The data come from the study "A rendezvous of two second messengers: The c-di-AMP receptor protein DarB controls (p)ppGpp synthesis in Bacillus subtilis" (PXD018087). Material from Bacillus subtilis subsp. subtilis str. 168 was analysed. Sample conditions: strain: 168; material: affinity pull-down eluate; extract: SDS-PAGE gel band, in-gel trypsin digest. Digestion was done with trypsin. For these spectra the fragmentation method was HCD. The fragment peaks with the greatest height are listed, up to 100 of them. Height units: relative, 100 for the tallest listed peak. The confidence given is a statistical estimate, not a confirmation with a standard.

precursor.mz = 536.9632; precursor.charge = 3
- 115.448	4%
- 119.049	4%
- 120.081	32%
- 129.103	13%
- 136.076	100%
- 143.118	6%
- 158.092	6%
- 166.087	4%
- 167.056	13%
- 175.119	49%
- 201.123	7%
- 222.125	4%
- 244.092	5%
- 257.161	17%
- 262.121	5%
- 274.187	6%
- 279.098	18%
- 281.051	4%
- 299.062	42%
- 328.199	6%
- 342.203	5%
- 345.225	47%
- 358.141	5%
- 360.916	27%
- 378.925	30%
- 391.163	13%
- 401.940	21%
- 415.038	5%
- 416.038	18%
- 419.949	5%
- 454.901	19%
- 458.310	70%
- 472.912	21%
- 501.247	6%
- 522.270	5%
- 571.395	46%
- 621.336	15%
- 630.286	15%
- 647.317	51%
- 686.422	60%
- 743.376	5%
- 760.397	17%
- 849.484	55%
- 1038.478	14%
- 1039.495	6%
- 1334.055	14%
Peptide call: KQFNEIYDLLAVR 99%
PTMs: none
Molecular formula: C74H117N19O21
Theoretical neutral mass: 1607.8671 Da
Error: +0.4 ppm
Bond coverage: 9 of 12
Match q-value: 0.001
From protein: GTP pyrophosphokinase (relA, O54408)
Organism: Bacillus subtilis
Precursor neutral mass: 1607.868 Da
Residues whose order the peaks leave open: K1-Q2, F3-E5
Ion assignments: 136.076 immonium Y, 458.310 y4, 686.422 y6, 849.484 y7, 647.317 b5, 175.119 y1, 345.225 y3, 571.395 y5, 120.081 immonium F, 279.098 int(YD), 760.397 b6, 257.161 b2, 630.286 b5-NH3, 391.163 int(FNE), 328.199 y3-NH3, 158.092 y1-NH3, 274.187 y2, 501.247 b4-NH3, 743.376 b6-NH3, 244.092 int(NE), 262.121 int(FN), 342.203 int(DLL)